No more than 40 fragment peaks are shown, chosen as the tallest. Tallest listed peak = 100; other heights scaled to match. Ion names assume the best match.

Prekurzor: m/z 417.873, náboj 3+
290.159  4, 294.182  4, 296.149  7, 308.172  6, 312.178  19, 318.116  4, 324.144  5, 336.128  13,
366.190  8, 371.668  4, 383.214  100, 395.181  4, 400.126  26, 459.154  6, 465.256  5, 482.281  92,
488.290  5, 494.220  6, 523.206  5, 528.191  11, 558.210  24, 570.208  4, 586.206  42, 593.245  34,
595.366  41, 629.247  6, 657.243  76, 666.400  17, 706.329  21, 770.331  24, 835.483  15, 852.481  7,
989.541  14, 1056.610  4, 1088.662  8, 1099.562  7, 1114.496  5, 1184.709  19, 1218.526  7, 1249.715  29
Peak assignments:
y2	312.178
y3	383.214
y4	482.281
y5	595.366
y6	666.400
y7	852.481
y8	989.541
b3	400.126
b4	586.206
b5	657.243
b6	770.331
y3-NH3	366.190
y4-NH3	465.256
b3-CH4SO	336.128
b5-CH4SO	593.245
b6-CH4SO	706.329
a4	558.210
a5	629.247
int HW-CO	296.149
int VAH	308.172
int HW	324.144
int HWA	395.181
Peptide candidates:
1. DM[+15.9949]HWALVAHR, 0.99
Elemental formula: C55H82N18O14S
Monoisotopic mass: 1250.5979 Da
Backbone bonds with an ion: 7 of 9
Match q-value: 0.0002
Protein match: Disco interacting protein 2 homolog C (Dip2c, E9PWR4)
Residues: 595-604
Observed mass: 1250.597 Da
Residues the ladder does not order: D1-M2, H9-R10

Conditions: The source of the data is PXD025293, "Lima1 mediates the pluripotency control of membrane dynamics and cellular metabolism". Origin (species): Mus musculus. Sample details: treatment: proximity-dependent biotinylation of Lima1 interactors; extract: anti-biotin antibody enrichment of biotinylated peptides. Digestion protease: trypsin. Analysis was carried out on timsTOF Pro. Peaks come from MaxQuant's processed lists, in which most multiply charged fragments are given as 1+.